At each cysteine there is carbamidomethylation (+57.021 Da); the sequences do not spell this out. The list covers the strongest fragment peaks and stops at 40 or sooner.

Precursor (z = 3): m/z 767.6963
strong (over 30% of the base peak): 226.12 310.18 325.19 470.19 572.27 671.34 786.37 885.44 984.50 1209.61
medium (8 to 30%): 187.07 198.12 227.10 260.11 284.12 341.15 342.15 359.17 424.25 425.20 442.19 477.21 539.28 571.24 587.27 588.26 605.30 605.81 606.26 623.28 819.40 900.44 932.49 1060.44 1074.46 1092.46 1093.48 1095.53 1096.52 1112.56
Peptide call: QMVYTPEGGEPQVVDVFDYK [0.99]
Modified residues: none; Chemical formula: C104H153N23O34S; Matched intensity: 80%; Protein match: Isocitrate dehydrogenase [NADP] (SMACR_06282, A0A8S8ZWI8); Location: 205-224; Neutral mass: 2300.067 Da; Stretches of unproven order: Q1-M2, Y4-T5, P6-E10, Y19-K20
Fragment matches:
187.07 → int. EG
198.12 → int. PQ-CO
226.12 → int. PQ
227.10 → int. PE
260.11 → b2
284.12 → int. PEG
310.18 → y2
325.19 → int. PQV
342.15 → b3-NH3
359.17 → b3
424.25 → int. PQVV
425.20 → y3
470.19 → int. PEGGE
539.28 → int. PQVVD
572.27 → y4
606.26 → b5-NH3
623.28 → b5
671.34 → y5
786.37 → y6
885.44 → y7
984.50 → y8
1074.46 → b10-H2O
1092.46 → b10
1095.53 → y9-NH3
1112.56 → y9
1209.61 → y10

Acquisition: Organism(s): Sordaria macrospora. Conditions of this sample: strain: R19027 (wild type); genotype: wild type; genome: PRJNA391581; material: mycelium; time: 7 days; medium: BMM liquid medium; method: trypsin digestion, pH 8. Digestion protease: trypsin.